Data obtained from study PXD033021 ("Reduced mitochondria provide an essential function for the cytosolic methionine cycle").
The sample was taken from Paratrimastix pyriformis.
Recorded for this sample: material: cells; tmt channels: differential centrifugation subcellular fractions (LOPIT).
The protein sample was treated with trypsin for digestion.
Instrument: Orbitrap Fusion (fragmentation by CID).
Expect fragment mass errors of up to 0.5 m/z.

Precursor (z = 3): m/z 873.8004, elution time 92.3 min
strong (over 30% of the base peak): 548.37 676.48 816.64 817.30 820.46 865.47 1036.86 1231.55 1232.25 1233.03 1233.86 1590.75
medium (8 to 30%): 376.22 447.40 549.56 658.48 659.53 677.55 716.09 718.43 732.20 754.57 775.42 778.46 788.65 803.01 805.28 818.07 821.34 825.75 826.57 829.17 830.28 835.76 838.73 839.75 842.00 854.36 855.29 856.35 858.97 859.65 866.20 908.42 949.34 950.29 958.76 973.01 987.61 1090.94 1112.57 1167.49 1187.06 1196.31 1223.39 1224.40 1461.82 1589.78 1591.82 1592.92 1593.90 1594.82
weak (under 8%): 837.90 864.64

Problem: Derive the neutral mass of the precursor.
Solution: Using (m/z − 1.00728) × 3, the mass is 2618.379 Da.

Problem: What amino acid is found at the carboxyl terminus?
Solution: K (lysine).

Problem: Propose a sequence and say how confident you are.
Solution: (+229.16)-GPC(+57.02)NFSGYYK(+229.16)DPVQTAK(+229.16), very strong, 99%

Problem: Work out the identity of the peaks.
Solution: y1 = 376.22 | y2 = 447.40 | y3 = 548.37 | y3 iso1 = 549.56 | b4 or y4-H2O = 658.48 | y4 = 676.48 | y4 iso1 = 677.55 | y9^2 = 754.57 | y5 = 775.42 | b5 = 805.28 | b10^2 = 817.30 | y11^2 = 864.64 | b11-H2O^2 = 865.47 | y12^2 = 908.42 | b7 = 949.34 | y7 = 987.61 | b14^2 = 1036.86 | b8 = 1112.57 | y16^2 = 1167.49

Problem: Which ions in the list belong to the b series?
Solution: b5, b7, b8, b10 and b14.

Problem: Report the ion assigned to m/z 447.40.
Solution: The identity of the m/z 447.40 peak is y2: the last 2 residues (AK), charge 1+.

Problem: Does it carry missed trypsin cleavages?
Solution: 1; cleavage was missed after K10.

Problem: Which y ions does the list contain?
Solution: y1, y2, y3, y4, y5, y7, y9, y11, y12 and y16.